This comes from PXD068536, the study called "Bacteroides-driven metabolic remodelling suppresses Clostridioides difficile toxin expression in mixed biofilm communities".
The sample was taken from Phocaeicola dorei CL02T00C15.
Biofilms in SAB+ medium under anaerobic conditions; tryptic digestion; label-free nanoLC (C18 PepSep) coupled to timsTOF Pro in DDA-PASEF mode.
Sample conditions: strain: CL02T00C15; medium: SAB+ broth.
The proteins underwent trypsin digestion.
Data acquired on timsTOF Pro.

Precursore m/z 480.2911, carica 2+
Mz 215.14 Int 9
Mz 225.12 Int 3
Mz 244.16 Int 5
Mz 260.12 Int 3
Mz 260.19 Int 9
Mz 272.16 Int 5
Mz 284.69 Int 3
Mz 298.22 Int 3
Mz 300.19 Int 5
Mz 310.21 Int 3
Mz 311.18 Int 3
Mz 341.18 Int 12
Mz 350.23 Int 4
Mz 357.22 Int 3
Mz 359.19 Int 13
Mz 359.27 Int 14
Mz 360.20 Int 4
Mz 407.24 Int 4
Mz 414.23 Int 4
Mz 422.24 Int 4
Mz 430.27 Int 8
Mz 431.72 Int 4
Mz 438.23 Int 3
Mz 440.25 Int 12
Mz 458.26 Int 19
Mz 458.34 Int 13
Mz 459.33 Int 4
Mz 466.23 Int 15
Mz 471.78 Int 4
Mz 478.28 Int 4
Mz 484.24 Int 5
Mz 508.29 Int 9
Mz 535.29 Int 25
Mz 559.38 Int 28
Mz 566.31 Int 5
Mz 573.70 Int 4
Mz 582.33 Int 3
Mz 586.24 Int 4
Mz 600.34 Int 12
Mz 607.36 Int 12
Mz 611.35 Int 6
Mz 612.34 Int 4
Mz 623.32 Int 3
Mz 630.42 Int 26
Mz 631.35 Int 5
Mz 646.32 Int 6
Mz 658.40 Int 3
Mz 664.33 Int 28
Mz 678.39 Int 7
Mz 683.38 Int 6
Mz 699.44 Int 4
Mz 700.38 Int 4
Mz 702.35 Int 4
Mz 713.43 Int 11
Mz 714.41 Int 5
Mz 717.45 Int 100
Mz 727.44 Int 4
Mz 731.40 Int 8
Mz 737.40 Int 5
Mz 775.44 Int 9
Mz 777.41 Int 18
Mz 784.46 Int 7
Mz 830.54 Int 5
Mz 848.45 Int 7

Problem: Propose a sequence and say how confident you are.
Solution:
- EISATVVLK [0.99]

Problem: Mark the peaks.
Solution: 215.14 a2, 225.12 b2-18, 260.12 int SAT, 260.19 y2, 272.16 int ISA, 300.19 int TVV, 350.23 y7-18(2+), 359.19 int SATV, 359.27 y3, 458.34 y4, 471.78 precursor-17(2+), 484.24 b5-18, 559.38 y5, 630.42 y6, 699.44 y7-18, 700.38 b7, 717.45 y7, 830.54 y8